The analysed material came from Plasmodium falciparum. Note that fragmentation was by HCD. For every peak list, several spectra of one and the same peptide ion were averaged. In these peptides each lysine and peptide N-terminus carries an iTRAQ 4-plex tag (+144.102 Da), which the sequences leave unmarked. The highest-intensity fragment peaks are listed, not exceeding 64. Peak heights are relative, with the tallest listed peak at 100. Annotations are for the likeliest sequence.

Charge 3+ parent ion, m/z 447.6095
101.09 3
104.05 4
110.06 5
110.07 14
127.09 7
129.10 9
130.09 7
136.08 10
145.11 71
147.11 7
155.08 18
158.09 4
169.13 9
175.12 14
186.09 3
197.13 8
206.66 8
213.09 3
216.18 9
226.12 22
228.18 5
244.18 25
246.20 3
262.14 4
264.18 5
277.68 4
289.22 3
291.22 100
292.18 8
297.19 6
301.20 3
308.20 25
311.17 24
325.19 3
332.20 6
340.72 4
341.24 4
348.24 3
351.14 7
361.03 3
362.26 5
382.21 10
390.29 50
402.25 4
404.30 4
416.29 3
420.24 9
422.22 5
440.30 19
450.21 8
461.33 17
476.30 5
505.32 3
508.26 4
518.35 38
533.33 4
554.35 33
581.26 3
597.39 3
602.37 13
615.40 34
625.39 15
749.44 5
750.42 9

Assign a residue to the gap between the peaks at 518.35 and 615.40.
With a residue mass of 97.05, proline (P) matches the gap of 97.05.

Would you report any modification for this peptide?
No, none to report.

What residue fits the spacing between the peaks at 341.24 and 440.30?
Taking the difference yields 99.06, in agreement with valine (V), residue mass 99.07.

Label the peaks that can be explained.
291.22 (y1 +K) | 390.29 (y2 +V) | 461.33 (y3 +A) | 518.35 (y4 +G) | 615.40 (y5 +P) | 308.20 (y5²⁺) | 244.18 (b1 +V) | 341.24 (b2 +P) | 440.30 (b3 +V) | 554.35 (b4 +N) | 625.39 (b5 +A) | 216.18 (a1) | 597.39 (a5) | 127.09 (internal PG-CO) | 155.08 (internal PG) | 158.09 (internal NA-CO) | 169.13 (internal PV-CO) | 186.09 (internal NA) | 197.13 (internal PV) | 226.12 (internal PGA) | 311.17 (internal PVN) | 325.19 (internal PGAV) | 382.21 (internal PVNA) | 145.11 (tag ion)

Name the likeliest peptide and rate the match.
VPVNATPGAVK
Estimated confidence: 0.99

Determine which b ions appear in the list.
b1, b2, b3, b4 and b5.

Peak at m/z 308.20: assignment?
The ion y5²⁺ accounts for m/z 308.20: the last 5 residues (PGAVK), charge 2+.

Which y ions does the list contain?
y1, y2, y3, y4 and y5.